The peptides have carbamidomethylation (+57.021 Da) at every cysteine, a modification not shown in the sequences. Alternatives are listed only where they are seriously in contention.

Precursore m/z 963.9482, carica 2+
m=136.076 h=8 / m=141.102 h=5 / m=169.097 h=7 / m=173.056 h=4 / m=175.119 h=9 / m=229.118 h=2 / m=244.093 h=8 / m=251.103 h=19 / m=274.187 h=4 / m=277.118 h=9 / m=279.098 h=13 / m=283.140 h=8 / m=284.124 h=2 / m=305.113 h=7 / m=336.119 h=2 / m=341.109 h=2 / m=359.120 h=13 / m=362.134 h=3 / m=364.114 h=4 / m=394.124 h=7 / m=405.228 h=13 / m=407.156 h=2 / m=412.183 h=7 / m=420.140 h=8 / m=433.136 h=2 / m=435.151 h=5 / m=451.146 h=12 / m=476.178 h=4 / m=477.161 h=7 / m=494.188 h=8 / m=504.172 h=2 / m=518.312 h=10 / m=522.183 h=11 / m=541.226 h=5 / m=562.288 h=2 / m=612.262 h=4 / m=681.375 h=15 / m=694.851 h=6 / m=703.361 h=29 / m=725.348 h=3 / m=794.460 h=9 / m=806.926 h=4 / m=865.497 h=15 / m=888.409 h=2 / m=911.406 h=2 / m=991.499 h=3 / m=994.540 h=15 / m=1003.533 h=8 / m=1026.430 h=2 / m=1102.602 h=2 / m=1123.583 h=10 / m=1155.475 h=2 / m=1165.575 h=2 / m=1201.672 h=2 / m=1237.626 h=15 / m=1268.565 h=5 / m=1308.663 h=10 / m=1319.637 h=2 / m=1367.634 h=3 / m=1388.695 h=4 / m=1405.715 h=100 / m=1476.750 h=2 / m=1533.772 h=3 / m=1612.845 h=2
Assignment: DYDGAPANEEALYIMVR [0.99]
Modifications: none
Precursor mass error: -0.6 ppm
Cleavages seen: 15 of 16
From protein: Outer membrane protein assembly factor BamD (bamD, Q0KBQ3)
Position in protein: 217-233
Taxon: Cupriavidus necator
Neutral mass: 1925.882 Da
Order taken from the database: D1-Y2
Ions assigned: immonium Y 136.076; AP-CO internal 141.102; AP internal 169.097; DG internal 173.056; y1+ 175.119; NE internal 244.093; a2+ 251.103; y2+ 274.187; b2+ 279.098; PAN internal 283.140; YDG internal 336.119; b3+ 394.124; y3+ 405.228; YDGA internal 407.156; PANE internal 412.183; b4-H2O+ 433.136; b4+ 451.146; a5+ 494.188; b5-H2O+ 504.172; y4+ 518.312; b5+ 522.183; PANEE internal 541.226; PANEEA internal 612.262; y5+ 681.375; y12-NH3++ 694.851; y12++ 703.361; y6+ 794.460; y7+ 865.497; y8+ 994.540; y9+ 1123.583; y10+ 1237.626; y11+ 1308.663; y12-NH3+ 1388.695; y12+ 1405.715; y13+ 1476.750; y14+ 1533.772

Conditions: Sample species: Cupriavidus necator H16. Recorded for this sample: strain: H16 (DSM 428); genome: GCA_000009285.2; material: whole cells; setting: chemostat steady state; medium: minimal medium, ammonium limitation (fructose carbon source); dilution rate: 0.20 per hour. For digestion, trypsin was used. Fragmentation was carried out by HCD, with Q Exactive HF as the instrument.